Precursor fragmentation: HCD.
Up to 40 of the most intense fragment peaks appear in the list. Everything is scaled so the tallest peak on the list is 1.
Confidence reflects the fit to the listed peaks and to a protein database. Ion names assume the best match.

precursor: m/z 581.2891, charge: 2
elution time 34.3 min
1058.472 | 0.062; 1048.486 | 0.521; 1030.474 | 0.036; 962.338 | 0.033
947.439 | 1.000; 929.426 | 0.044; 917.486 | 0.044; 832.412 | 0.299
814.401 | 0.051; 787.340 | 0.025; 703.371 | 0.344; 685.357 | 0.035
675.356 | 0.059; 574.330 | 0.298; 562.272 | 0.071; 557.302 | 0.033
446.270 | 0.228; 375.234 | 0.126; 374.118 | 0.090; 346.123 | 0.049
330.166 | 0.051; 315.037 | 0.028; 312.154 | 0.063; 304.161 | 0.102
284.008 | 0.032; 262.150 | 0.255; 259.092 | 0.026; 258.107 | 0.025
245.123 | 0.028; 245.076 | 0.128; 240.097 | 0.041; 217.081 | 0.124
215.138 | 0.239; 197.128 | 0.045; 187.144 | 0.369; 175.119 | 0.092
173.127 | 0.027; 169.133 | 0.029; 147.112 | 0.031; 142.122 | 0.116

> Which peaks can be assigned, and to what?
175.119 (y1 +R); 262.150 (y2 +S); 375.234 (y3 +I); 446.270 (y4 +A); 574.330 (y5 +Q); 703.371 (y6 +E); 832.412 (y7 +E); 947.439 (y8 +D); 1048.486 (y9 +T); 215.138 (b2 +IT); 330.166 (b3 +D); 787.340 (b7); 245.123 (y2-NH3); 557.302 (y5-NH3); 685.357 (y6-H2O); 814.401 (y7-H2O); 929.426 (y8-H2O); 1030.474 (y9-H2O); 197.128 (b2-H2O); 312.154 (b3-H2O); 187.144 (a2); 217.081 (internal TD); 240.097 (internal EQ-H2O); 245.076 (internal DE); 258.107 (internal EQ); 259.092 (internal EE); 346.123 (internal TDE); 374.118 (internal DEE)

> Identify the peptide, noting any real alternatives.
ITDEEQAISR
Assignment confidence: 99%

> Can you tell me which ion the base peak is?
m/z 947.439: y8, the last 8 residues (DEEQAISR), charge 1+.

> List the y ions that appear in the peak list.
y1, y2, y3, y4, y5, y6, y7, y8 and y9.